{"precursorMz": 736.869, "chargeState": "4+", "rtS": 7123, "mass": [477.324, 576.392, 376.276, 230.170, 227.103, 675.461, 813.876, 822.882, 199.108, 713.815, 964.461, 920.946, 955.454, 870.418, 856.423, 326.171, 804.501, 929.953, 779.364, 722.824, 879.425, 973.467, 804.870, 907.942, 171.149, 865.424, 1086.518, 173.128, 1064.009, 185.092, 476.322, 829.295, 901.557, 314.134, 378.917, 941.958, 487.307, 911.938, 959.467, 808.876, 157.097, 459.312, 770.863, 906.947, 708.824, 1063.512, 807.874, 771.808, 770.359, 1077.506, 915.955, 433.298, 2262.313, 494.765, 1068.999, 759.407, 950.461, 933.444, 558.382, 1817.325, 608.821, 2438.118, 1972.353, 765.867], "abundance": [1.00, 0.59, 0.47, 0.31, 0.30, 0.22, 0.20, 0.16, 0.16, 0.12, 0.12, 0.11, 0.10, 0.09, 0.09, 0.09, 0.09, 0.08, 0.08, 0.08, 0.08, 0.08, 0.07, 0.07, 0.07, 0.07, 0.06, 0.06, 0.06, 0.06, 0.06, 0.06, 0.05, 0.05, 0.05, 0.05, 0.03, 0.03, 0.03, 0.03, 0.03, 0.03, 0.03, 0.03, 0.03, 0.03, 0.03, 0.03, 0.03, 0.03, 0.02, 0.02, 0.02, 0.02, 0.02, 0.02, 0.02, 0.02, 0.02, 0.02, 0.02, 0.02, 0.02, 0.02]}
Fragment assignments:
y1 +K[+229.1629]: 376.28
y2 +T: 477.32
y3 +V: 576.39
y4 +V: 675.46
y5 +E: 804.50
y6 +P: 901.56
b10++: 771.81
y2-H2O: 459.31
y3-H2O: 558.38
b7-H3PO4: 829.30
b10-H3PO4++: 722.82
b11-H3PO4++: 779.36
b12-H3PO4++: 822.88
b13-H3PO4++: 879.43
b14-H3PO4++: 929.95
b15-H3PO4++: 973.47
b17-H3PO4++: 1086.52
int SP-CO: 157.10
int SP: 185.09
int PE-CO: 199.11
int PE: 227.10
int SPE: 314.13
int PEV: 326.17
int EK[+229.1629]: 487.31
cleaved tag: 230.17
Candidate peptides:
1) [+42.0106]-SS[+79.9663]DDERDEK[+229.1629]ELSLTSPEVVTK[+229.1629] - 60%
2) [+42.0106]-S[+79.9663]SDDERDEK[+229.1629]ELSLTSPEVVTK[+229.1629] - 40%
Protein match: ERBB-3 BINDING PROTEIN 1 (EBP1, Q96327) | Protein positions: 2-22 | Taxon: Arabidopsis thaliana

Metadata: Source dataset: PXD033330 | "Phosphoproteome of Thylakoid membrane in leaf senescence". In terms of species, the sample is from Arabidopsis thaliana. Sample conditions: material: leaf thylakoid membrane; extract: phosphopeptides (Fe3+-NTA IMAC enrichment); fraction: 03. Digest: trypsin. Instrument of acquisition: Q Exactive.